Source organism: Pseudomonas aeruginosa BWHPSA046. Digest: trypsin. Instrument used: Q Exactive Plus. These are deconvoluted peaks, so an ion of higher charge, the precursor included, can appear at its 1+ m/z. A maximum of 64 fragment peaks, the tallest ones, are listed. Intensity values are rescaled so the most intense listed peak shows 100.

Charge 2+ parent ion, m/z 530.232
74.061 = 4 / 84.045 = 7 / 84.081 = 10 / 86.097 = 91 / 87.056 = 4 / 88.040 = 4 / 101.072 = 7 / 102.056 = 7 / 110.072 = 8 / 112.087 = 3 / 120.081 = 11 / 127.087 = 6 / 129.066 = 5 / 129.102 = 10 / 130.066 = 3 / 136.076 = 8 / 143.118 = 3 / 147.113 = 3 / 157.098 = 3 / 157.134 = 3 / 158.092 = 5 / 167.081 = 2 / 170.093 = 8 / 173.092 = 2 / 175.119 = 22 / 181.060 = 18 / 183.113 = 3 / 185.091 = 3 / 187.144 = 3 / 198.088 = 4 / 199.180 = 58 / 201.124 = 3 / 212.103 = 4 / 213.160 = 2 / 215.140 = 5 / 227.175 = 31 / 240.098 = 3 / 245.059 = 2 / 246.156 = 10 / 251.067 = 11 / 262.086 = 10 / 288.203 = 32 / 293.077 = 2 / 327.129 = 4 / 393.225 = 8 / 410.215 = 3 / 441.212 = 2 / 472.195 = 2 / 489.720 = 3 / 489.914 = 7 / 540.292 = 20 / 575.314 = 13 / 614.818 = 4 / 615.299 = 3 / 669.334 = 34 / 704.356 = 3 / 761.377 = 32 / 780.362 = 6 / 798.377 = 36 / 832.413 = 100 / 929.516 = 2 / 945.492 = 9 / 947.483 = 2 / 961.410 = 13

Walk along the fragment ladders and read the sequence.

Given a precursor m/z of 530.232 and a charge of 2+, the neutral mass equals 1058.449 Da.

y ladder, starting at 19.018 for water plus a proton, read from the C-terminus:
y1 175.119: +156.101 = R
y2 246.156: +71.037 = A
y3 393.225: +147.069 = F
y4 540.292: +147.067 = F
y5 669.334: +129.042 = E
y6 798.377: +129.043 = E
Last y -> MH+ (whole peptide): 261.08 = possibly C(+57.02) + T, or M(+15.99) + N (order not shown)

From these steps alone: <261.08>EEFFAR.

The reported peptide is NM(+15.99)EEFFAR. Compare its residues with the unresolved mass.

Gap 261.08 -> NM(+15.99) (261.078)
Peptide mass: 1058.449 Da (calculated).

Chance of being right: 99%
Fragment annotation: {"imm(E-H2O)": 84.045, "a1": 87.056, "imm(E)": 102.056, "imm(R-NH3)": 112.087, "imm(F)": 120.081, "y1-NH3": 158.092, "y1": 175.119, "b2-CH4SO": 198.088, "b2-NH3": 245.059, "y2": 246.156, "b2": 262.086, "b3-CH4SO": 327.129, "y3": 393.225, "y4": 540.292, "y5": 669.334, "y6-H2O": 780.362, "y6": 798.377}